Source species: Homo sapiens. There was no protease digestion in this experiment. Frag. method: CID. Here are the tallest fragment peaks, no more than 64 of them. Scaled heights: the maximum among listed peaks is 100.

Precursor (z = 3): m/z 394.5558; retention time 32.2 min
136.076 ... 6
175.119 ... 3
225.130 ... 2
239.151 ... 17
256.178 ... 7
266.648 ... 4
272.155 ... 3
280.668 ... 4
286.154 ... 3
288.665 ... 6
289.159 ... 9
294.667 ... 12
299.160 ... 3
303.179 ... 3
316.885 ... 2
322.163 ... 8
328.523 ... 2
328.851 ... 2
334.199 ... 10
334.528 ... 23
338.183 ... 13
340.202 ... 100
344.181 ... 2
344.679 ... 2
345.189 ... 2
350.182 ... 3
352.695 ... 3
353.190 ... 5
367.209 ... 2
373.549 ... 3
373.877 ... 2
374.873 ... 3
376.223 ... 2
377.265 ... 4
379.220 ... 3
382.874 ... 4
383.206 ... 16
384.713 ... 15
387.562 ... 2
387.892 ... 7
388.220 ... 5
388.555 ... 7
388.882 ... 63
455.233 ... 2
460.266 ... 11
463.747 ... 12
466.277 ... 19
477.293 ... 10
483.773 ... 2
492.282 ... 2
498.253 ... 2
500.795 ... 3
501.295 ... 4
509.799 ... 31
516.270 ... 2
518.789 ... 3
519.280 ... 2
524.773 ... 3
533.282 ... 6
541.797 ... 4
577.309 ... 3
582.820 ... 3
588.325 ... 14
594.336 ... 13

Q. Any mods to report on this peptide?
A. No reportable modification.

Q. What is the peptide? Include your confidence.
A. VRFGQQKRY
How sure: confident, 99%
Lower-ranked matches: none in contention

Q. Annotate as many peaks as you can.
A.
  136.076 immonium Y
  225.130 y3-NH3^2
  239.151 b2-NH3
  256.178 b2
  286.154 b5-NH3^2
  289.159 y4-NH3^2
  294.667 b5^2
  338.183 y2
  350.182 b6-NH3^2
  353.190 y5-NH3^2
  388.555 parent-H2O^3
  388.882 parent-NH3^3
  455.233 y7-NH3^2
  460.266 b4
  463.747 y7^2
  466.277 y3
  492.282 b8-NH3^2
  500.795 b8^2
  533.282 y8-NH3^2
  541.797 y8^2
  577.309 y4-NH3
  588.325 b5
  594.336 y4